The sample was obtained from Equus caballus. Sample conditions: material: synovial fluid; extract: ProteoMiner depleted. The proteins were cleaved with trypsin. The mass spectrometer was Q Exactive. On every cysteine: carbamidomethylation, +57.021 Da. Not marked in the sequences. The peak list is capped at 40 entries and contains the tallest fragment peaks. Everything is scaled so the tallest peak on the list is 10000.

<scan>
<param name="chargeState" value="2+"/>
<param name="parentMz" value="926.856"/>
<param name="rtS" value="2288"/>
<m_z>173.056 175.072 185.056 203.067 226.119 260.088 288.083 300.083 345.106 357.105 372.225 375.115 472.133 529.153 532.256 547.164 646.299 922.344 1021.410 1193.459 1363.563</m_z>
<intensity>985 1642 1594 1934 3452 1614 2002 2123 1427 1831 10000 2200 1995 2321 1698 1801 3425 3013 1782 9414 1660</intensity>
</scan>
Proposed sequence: DSDGDGIGDVCDN[Deamidated]CPQK, leaning
Matched peaks:
372.225	y3
532.256	y4
922.344	y7
1021.410	y8
1193.459	y10
1363.563	y12
203.067	b2
375.115	b4
547.164	b6
185.056	b2-H2O
300.083	b3-H2O
357.105	b4-H2O
472.133	b5-H2O
529.153	b6-H2O
175.072	a2
173.056	DG internal
226.119	PQ internal
260.088	SDG internal
288.083	DGD internal
345.106	DGDG internal